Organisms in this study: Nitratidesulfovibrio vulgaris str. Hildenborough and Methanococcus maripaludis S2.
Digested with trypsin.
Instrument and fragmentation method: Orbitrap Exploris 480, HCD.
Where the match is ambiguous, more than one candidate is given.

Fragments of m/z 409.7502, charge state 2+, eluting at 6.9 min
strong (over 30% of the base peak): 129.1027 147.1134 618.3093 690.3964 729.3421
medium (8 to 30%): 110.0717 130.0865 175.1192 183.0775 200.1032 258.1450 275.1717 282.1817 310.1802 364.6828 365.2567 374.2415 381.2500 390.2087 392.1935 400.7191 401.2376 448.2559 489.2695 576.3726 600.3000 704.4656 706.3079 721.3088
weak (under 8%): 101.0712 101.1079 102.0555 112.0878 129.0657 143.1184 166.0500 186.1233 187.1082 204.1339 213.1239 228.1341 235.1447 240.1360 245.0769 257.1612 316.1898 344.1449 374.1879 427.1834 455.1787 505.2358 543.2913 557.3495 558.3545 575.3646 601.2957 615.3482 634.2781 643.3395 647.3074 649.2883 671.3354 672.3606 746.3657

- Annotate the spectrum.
  147.1134,y1 +K
204.1339,y2 +G
448.2559,y4 +PF
690.3964,y7 +GGK
186.1233,b2 +KG
129.1027,y1-H2O
130.0865,y1-NH3
187.1082,y2-NH3
101.1079,a1
401.2376,precursor-NH3++

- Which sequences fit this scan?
  KGGKPFGK
Conf.: 99%

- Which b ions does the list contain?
  b2.